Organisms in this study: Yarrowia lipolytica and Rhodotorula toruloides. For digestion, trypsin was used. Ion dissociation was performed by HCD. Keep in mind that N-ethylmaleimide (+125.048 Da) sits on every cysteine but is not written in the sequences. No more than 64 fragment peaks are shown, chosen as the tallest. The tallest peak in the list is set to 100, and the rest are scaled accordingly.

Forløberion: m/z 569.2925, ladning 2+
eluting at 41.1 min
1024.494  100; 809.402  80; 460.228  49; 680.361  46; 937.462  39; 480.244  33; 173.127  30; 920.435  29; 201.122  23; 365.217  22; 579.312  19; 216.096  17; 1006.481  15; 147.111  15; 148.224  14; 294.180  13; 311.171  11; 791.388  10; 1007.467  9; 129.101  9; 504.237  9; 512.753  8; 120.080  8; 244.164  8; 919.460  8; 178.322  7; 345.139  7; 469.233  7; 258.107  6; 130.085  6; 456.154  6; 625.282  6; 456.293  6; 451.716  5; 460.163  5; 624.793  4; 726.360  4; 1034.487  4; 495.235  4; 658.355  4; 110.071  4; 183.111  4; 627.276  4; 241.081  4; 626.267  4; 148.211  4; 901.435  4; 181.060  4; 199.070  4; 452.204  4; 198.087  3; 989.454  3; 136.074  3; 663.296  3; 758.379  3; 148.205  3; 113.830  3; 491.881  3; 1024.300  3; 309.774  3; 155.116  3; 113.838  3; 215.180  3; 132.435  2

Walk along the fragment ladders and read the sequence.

Precursor m/z 569.2925 at 2+ works out to 1136.570 Da neutral mass.

From the C-terminus, the y series, with water plus one proton (19.018) as its origin:
y1 147.111: +128.093 = K
y2 294.180: +147.069 = F
y3 365.217: +71.037 = A
y4 480.244: +115.027 = D
y5 579.312: +99.068 = V
y6 680.361: +101.049 = T
y7 809.402: +129.041 = E
y8 937.462: +128.060 = Q
y9 1024.494: +87.032 = S
Mass difference, last y ion to MH+: 113.08 = L/I

The matched peptide reads ISQETVDAFK and has a calculated mass of 1136.571 Da. These steps cannot tell L from I.

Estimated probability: 99%
Explained peaks:
  120.080 F immonium
  129.101 y1-H2O
  130.085 y1-NH3
  147.111 y1
  173.127 a2
  183.111 b2-H2O
  198.087 int(SQ-H2O)
  201.122 b2
  216.096 int(SQ)
  258.107 int(QE)
  294.180 y2
  311.171 b3-H2O
  345.139 int(SQE)
  365.217 y3
  460.228 y8-H2O(2+)
  469.233 y8(2+)
  480.244 y4
  504.237 y9-NH3(2+)
  512.753 y9(2+)
  579.312 y5
  680.361 y6
  791.388 y7-H2O
  809.402 y7
  920.435 y8-NH3
  937.462 y8
  1006.481 y9-H2O
  1007.467 y9-NH3
  1024.494 y9